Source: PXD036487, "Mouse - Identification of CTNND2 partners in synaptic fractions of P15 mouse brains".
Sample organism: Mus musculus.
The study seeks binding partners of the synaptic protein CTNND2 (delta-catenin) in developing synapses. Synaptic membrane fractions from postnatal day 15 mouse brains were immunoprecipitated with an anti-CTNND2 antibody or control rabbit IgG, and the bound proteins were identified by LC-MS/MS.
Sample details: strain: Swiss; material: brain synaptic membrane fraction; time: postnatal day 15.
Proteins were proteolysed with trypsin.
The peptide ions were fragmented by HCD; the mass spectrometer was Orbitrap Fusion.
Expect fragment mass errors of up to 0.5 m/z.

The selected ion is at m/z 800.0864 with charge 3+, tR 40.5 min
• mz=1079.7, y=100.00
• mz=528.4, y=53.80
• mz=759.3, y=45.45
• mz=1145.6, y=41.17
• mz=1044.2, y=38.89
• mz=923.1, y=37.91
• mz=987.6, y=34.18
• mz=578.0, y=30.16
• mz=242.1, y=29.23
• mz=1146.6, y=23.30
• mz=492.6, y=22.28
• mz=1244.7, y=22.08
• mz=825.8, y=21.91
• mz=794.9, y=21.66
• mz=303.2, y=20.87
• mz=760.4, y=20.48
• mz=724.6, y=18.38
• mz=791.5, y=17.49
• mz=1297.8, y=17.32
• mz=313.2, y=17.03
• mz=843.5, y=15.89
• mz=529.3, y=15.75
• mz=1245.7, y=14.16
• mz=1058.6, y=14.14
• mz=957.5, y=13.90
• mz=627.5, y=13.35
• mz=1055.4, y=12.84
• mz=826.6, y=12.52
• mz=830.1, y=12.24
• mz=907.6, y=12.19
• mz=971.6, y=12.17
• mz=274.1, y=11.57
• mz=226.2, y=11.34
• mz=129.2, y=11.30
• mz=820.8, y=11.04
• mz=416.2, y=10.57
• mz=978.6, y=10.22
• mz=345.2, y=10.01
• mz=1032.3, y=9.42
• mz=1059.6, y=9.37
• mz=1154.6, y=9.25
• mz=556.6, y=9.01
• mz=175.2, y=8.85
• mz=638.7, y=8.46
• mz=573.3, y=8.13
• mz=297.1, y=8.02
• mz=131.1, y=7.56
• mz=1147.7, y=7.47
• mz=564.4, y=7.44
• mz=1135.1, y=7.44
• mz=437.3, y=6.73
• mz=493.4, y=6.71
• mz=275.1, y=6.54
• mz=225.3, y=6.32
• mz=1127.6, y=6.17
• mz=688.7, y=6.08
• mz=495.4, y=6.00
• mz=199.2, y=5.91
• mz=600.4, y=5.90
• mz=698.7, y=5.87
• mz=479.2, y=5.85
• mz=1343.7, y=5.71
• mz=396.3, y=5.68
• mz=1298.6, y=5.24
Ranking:
1. TGTRGSAQPQAVVSSQNEALLGAR - 0.99
Modifications: none
Formula: C98H168N34O36
Matched intensity: 45%
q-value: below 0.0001
Protein: Armadillo repeat containing, X-linked 4 (Armcx4, E9PWM3)
Organism: Mus musculus
Measured neutral mass: 2397.237 Da
Stretches of unproven order: T1-Q8, P9-A11, N17-E18, G22-A23
Peak annotations:
a2 131.1
y1 175.2
b3-H2O 242.1
y3 303.2
y4 or b4 416.2
b11 2+ 528.4
y5 529.3
y11 2+ 573.3
b12 2+ 578.0
y6 600.4
b13 2+ 627.5
b8 759.3
b8 isotope 760.4
y16 2+ 820.8
y8 843.5
y9 971.6
b11 1055.4
y10 1058.6
y10 isotope 1059.6
y11-H2O 1127.6
y11 1145.6
y11 isotope 1146.6
b12 1154.6
y12 1244.7
y12 isotope 1245.7
y13 1343.7